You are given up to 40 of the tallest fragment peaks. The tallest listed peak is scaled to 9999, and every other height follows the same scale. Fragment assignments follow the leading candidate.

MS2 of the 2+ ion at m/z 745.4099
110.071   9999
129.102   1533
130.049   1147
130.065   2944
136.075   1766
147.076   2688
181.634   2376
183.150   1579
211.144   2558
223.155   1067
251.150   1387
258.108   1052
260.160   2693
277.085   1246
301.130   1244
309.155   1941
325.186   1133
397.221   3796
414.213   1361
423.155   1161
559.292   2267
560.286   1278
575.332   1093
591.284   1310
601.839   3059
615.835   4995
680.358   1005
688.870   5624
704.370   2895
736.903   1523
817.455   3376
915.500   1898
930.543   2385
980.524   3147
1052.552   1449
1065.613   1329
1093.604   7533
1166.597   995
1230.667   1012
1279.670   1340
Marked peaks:
ion	m/z
y1	147.076
y2	260.160
y3	397.221
y4	560.286
y7	915.500
y8	1052.552
y9	1166.597
y10	1279.670
y11²⁺	688.870
b2	211.144
b5	575.332
b6	704.370
b7	817.455
b8	930.543
b9	1093.604
b10	1230.667
b10²⁺	615.835
y1-NH3	130.049
y11-NH3²⁺	680.358
a2	183.150
a9	1065.613
parent-NH3²⁺	736.903
internal HL-CO	223.155
internal HL	251.150
internal YH	301.130
internal PLN	325.186
internal LYH	414.213
H immonium	110.071
Y immonium	136.075
Best candidate: LPLNHEILYHLQ
Chance of being right: 99%
PTMs: none
Formula: C70H108N18O18
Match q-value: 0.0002
Peptide ends: one end was not made by the enzyme
Residues the ladder does not order: none

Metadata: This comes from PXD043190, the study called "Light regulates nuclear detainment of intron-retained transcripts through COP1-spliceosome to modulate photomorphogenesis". Organism: Arabidopsis thaliana. Recorded for this sample: genotype: DCS2 overexpression (YFP tag); treatment: immunoprecipitation bait DCS2 (YFP tag). The proteins were cleaved with trypsin. Data were collected with HCD fragmentation on Orbitrap Fusion.